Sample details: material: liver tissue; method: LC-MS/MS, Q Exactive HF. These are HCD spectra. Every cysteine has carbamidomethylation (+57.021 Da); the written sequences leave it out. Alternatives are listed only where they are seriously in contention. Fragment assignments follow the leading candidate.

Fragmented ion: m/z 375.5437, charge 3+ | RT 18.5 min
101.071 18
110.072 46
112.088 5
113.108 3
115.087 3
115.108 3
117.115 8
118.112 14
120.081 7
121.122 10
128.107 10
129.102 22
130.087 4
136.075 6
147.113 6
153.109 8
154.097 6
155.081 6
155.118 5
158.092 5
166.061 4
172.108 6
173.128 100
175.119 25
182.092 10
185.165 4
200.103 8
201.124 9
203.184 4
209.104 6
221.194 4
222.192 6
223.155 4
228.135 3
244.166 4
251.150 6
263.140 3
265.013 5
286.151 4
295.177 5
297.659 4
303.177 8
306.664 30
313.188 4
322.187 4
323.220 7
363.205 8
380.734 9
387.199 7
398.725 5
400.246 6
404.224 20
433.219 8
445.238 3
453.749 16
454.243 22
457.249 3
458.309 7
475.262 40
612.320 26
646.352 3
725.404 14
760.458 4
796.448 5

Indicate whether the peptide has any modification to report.
Modifications to report: none.

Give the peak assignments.
101.071: imm Q, 110.072: imm H, 112.088: imm R-NH3, 158.092: y1-NH3, 172.108: int. QA-CO, 173.128: a2, 175.119: y1, 200.103: int. QA, 201.124: b2, 209.104: int. HA, 223.155: int. LH-CO, 228.135: int. VQ, 251.150: int. LH, 286.151: y3-NH3, 297.659: y6-H2O++, 303.177: y3, 306.664: y6++, 313.188: int. QAL, 322.187: int. ALH, 363.205: y7++, 387.199: y4-NH3, 398.725: y8++, 404.224: y4, 453.749: y9-H2O++, 454.243: y9-NH3++, 457.249: y5-H2O, 475.262: y5, 612.320: y6, 725.404: y7, 796.448: y8

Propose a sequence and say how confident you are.
TVQALHATGAR, 99%

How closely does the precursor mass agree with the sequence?
The deviation from the calculated m/z of 375.5439 is -0.5 ppm.

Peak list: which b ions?
b2.

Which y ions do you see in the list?
y1, y3, y4, y5, y6, y7 and y8.

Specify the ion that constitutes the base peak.
m/z 173.128, ion a2, the first 2 residues (TV), charge 1+, minus CO.